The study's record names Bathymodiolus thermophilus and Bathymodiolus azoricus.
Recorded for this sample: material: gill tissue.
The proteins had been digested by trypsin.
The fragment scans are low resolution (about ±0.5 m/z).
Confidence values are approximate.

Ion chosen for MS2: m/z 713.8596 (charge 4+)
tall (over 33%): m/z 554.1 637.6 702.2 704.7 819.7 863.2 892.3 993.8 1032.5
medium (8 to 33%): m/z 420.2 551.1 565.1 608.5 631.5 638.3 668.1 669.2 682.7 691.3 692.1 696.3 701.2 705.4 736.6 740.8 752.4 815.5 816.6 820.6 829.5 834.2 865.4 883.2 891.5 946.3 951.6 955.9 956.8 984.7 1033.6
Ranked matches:
1. M(ox)MIHQPLGGFSGQASDIDIHAQEILK: low
2. MM(ox)IHQPLGGFSGQASDIDIHAQEILK: low
The site of the modification is ambiguous.
Precursor neutral mass: 2851.409 Da
Fragment annotation for the first candidate:
| m/z | ion |
|---|---|
| 565.1 | b10++ |
| 608.5 | b11++ |
| 701.2 | b13++ or y6 |
| 736.6 | b14++ |
| 819.7 | y15++ |
| 863.2 | y16++ |
| 865.4 | b24+++ |
| 951.6 | y8 or b18++ |
| 993.8 | y19++ |